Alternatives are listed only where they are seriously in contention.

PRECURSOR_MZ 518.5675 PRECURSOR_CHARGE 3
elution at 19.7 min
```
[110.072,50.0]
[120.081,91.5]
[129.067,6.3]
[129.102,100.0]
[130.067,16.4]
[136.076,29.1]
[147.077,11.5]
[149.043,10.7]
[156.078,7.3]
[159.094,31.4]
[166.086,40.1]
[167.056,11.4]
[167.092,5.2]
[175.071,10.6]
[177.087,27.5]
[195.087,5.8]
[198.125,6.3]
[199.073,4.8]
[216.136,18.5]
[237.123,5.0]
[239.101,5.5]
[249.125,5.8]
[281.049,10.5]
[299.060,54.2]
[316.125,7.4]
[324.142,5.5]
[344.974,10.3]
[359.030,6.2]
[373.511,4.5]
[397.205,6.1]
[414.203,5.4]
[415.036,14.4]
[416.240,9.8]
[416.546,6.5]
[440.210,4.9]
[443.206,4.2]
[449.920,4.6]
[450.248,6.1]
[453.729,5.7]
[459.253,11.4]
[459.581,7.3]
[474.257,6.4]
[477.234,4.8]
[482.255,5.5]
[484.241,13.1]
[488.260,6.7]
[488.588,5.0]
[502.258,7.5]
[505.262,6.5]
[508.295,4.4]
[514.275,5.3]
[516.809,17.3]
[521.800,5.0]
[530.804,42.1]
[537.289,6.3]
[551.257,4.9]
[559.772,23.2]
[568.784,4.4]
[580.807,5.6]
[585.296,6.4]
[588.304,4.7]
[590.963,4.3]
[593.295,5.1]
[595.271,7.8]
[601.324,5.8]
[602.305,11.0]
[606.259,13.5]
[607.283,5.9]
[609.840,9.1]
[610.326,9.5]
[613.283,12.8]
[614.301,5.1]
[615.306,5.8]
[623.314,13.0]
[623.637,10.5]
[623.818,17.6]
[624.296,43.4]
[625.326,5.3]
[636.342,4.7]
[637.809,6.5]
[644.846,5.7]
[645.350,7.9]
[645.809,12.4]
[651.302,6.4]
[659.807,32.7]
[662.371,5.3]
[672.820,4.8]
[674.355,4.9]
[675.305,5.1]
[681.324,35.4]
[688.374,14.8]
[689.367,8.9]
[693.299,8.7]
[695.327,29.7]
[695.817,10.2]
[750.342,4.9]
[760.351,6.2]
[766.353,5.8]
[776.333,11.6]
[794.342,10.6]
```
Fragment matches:
397.205 y3
484.241 y4
613.283 y5
760.351 y6
695.817 y12(2+)
606.259 b5
693.299 b6
794.342 b7
595.271 y5-H2O
776.333 b7-H2O
766.353 a7
120.081 imm F
136.076 imm Y
Putative IDs: {"YNRGDSTFESKSY": "secure"}
Mods: none; Calculated mass: 1552.6794 Da; Precursor mass error: +0.8 ppm; Backbone bonds with an ion: 7 of 12

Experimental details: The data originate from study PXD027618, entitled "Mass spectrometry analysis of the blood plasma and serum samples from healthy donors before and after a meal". The sample material stems from Homo sapiens. Conditions of this sample: material: blood serum; clinical group: healthy; extract: endogenous peptides (below 10 kDa ultrafiltrate, C18 desalted). No protease digestion was performed before the peptides were measured. Run on Q Exactive HF.